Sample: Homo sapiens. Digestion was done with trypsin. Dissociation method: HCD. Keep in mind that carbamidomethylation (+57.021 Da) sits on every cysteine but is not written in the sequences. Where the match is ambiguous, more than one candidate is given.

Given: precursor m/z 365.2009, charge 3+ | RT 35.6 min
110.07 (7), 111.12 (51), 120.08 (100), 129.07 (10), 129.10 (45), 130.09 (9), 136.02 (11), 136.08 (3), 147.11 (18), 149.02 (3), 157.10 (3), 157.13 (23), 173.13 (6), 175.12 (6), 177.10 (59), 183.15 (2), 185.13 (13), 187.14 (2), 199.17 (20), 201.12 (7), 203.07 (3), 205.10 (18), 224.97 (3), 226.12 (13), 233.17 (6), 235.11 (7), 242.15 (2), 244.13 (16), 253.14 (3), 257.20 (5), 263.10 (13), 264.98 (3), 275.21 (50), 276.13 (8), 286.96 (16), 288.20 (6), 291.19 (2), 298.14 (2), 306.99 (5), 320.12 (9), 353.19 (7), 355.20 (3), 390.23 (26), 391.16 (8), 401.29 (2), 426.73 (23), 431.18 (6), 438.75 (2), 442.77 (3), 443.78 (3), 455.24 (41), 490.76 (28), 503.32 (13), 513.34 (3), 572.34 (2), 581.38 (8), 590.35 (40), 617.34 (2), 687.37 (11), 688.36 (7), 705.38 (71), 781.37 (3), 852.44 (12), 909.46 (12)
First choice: IAGFDSIDKK
Confidence: confident, 99%
Error: -0.6 ppm
Intensity explained: 78%
Backbone bonds with an ion: 9 of 9
Protein's organism: Homo sapiens
Order not shown by the fragments: none
Assigned peaks: imm. F 120.08, int. AG 129.07, y1-H2O 129.10, y1-NH3 130.09, y1 147.11, a2 157.13, int. SI-CO 173.13, int. GF-CO 177.10, b2 185.13, int. SI 201.12, int. DS 203.07, int. GF 205.10, int. FD-CO 235.11, b3 242.15, int. DK 244.13, y2-H2O 257.20, int. FD 263.10, y2 275.21, int. AGF 276.13, int. GFD 320.12, y6++ 353.19, y3 390.23, int. AGFD 391.16, y7++ 426.73, int. DSID 431.18, y8++ 455.24, y9++ 490.76, y4 503.32, y5-H2O 572.34, y5 590.35, y6-H2O 687.37, y6 705.38, y7 852.44, y8 909.46